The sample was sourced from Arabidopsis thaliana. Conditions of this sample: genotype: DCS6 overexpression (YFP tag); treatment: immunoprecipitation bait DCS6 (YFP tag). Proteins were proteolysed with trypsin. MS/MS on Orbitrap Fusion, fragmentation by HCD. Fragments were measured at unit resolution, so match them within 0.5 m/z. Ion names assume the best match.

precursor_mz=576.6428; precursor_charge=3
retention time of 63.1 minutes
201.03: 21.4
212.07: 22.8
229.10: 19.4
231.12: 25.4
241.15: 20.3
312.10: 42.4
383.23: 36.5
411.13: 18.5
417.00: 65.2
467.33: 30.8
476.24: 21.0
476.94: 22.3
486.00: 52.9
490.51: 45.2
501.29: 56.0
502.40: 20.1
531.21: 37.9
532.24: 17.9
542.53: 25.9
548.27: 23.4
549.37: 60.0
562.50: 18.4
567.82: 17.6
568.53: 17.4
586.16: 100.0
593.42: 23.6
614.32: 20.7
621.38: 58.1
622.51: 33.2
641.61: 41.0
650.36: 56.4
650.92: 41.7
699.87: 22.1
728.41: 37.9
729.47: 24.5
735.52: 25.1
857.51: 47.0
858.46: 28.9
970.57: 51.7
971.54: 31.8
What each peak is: y(4) = 501.29, y(6) = 728.41, y(7) = 857.51, y(8) = 970.57, y(8)^2+ = 486.00, y(9)^2+ = 542.53, y(10)^2+ = 586.16, y(11)^2+ = 650.36, y(12)^2+ = 699.87, y(12)^3+ = 467.33, y(13)^2+ = 735.52, y(8)-18^2+ = 476.94, b(2)-18 = 241.15, b(3)-18 = 312.10, b(4)-18 = 411.13, a(2) = 231.12, y(5) or b(11)^2+ = 614.32, y(4) isotope = 502.40, y(7) isotope = 858.46, y(8) isotope = 971.54
Candidate: EEAVESILENLPTKR, probability 99%
Elemental formula: C74H126N20O27 | Error: -2.1 ppm | Share of listed intensity explained: 53% | Bonds covered: 9 of 14 | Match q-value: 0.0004 | Precursor neutral mass: 1726.907 Da | Specificity: one end was not made by the enzyme | Order taken from the database: N10-L11, P12-R15